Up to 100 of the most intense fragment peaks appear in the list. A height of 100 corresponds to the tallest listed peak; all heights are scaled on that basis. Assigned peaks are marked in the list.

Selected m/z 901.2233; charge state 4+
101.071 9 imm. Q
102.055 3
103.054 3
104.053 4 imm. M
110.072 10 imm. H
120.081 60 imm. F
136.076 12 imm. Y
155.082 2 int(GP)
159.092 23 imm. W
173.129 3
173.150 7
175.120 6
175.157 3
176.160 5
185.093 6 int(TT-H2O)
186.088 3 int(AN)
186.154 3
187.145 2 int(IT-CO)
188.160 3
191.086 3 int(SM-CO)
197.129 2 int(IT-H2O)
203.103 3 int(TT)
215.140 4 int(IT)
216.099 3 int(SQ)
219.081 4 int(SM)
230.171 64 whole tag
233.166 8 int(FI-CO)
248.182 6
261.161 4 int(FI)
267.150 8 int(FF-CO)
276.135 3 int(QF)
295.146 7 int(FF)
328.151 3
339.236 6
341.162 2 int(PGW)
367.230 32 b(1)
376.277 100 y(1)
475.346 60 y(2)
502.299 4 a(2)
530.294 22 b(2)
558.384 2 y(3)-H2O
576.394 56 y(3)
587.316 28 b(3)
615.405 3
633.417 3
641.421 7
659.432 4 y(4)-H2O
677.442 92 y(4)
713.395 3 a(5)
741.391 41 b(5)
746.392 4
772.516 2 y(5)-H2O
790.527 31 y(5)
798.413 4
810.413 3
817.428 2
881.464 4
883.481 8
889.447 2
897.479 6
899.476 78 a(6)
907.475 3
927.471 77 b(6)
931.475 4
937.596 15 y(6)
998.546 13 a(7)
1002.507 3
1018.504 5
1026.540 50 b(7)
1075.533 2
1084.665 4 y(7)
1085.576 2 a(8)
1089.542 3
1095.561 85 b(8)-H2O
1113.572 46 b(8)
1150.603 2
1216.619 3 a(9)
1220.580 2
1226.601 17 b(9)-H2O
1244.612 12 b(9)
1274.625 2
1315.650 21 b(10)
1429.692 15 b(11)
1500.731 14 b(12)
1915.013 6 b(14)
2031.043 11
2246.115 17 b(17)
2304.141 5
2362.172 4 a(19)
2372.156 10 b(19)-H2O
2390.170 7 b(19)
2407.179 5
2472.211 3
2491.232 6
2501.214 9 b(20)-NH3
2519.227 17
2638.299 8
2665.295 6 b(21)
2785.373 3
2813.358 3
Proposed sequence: (+229.16)-HYGPGWVSMANAGK(+229.16)DTN(+0.98)GSQFFITTVK(+229.16)
Conf.: 90%
Theoretical neutral mass: 3600.8644 Da | Mass error: -0.1 ppm | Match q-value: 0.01 | Protein: Peptidyl-prolyl cis-trans isomerase B (PPIB, P23284) | Residues: 132-158 | Species: Homo sapiens | Observed mass: 3600.864 Da

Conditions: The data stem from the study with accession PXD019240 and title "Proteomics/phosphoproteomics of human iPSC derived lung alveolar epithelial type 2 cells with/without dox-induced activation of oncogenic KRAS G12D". Biological source: Homo sapiens. Experimental condition: strain: iPSC line with NKX2-1 GFP and SFTPC tdTomato reporters; material: iPSC-derived alveolar epithelial type 2 cells; genotype: doxycycline-inducible KRAS G12D in AAVS1; extract: whole proteome; tmt mix: doxycycline vs vehicle. Peptides were produced with trypsin as the protease. What were the spectra measured on? Q Exactive HF-X. Fragment m/z values are singly charged equivalents where a charge could be assigned, and as recorded otherwise.